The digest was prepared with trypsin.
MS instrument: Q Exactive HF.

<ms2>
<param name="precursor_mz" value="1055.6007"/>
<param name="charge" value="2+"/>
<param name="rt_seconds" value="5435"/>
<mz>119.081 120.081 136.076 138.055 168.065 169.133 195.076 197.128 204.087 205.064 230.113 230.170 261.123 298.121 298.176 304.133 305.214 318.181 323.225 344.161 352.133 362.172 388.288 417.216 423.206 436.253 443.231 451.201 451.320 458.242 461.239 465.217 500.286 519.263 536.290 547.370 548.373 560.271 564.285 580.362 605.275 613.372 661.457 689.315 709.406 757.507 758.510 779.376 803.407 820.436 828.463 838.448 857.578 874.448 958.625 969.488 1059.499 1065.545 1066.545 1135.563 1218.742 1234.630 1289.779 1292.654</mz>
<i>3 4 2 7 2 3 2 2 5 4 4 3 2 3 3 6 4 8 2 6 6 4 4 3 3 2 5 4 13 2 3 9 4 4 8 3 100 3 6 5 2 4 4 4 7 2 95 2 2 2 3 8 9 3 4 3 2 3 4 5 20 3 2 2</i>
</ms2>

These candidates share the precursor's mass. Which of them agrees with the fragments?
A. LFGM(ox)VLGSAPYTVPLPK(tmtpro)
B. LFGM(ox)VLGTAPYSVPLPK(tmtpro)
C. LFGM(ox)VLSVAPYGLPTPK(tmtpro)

Best fit: A

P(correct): 0.99
Peak identities: 120.081 = F immonium; 136.076 = Y immonium; 169.133 = int(VP-CO); 197.128 = int(VP); 205.064 = int(GM(ox)); 261.123 = int(PY); 298.176 = int(TVP); 304.133 = int(GM(ox)V); 305.214 = whole tag; 318.181 = b3; 344.161 = int(PYT-H2O); 352.133 = int(FGM(ox)); 362.172 = int(PYT); 417.216 = int(GM(ox)VL); 451.201 = int(FGM(ox)V); 451.320 = y1; 461.239 = int(PYTV); 465.217 = b4; 500.286 = b5-CH4SO; 536.290 = a5; 548.373 = y2; 564.285 = b5; 613.372 = b6-CH4SO; 661.457 = y3; 758.510 = y4; 803.407 = b8-H2O; 828.463 = b9-CH4SO; 857.578 = y5; 874.448 = b9-H2O; 958.625 = y6; 1218.742 = y8; 1289.779 = y9